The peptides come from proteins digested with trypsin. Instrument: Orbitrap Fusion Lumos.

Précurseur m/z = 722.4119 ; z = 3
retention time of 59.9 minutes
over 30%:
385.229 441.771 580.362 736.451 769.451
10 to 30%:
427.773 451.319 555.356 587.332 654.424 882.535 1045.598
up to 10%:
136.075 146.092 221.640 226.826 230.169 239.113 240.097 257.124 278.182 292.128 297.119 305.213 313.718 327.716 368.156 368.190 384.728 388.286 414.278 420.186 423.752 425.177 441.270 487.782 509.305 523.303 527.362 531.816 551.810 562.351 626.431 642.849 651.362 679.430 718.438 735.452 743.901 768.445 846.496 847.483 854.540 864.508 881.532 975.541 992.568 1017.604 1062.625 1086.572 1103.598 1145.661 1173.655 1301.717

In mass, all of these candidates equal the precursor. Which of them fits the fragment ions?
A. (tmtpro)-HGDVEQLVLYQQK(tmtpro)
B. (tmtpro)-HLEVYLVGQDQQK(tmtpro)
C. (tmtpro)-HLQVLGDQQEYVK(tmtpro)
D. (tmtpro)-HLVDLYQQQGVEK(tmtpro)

Best fit: D
Count of matched b and y ions: 2 for A, 4 for B, 4 for C and 22 for D.

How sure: very high, 99%
Fragment ions:
  136.075 immonium Y
  221.640 b1++
  257.124 internal-QQ
  278.182 b2++
  292.128 internal-YQ
  305.213 whole tag
  327.716 b3++
  385.229 b4++
  414.278 a1+
  420.186 internal-YQQ
  423.752 y5-H2O++
  441.270 internal-LVDL
  441.771 b5++
  451.319 y1+
  487.782 y6-H2O++
  523.303 b6++
  527.362 a2+
  551.810 y7-H2O++
  555.356 b2+
  562.351 y2-H2O+
  580.362 y2+
  587.332 b7++
  626.431 a3+
  642.849 b8-NH3++
  651.362 b8++
  654.424 b3+
  679.430 y3+
  718.438 y4-H2O+
  736.451 y4+
  743.901 b10++
  769.451 b4+
  846.496 y5-H2O+
  847.483 y5-NH3+
  854.540 a5+
  864.508 y5+
  882.535 b5+
  975.541 y6-NH3+
  992.568 y6+
  1017.604 a6+
  1045.598 b6+
  1103.598 y7-NH3+
  1145.661 a7+
  1173.655 b7+
  1301.717 b8+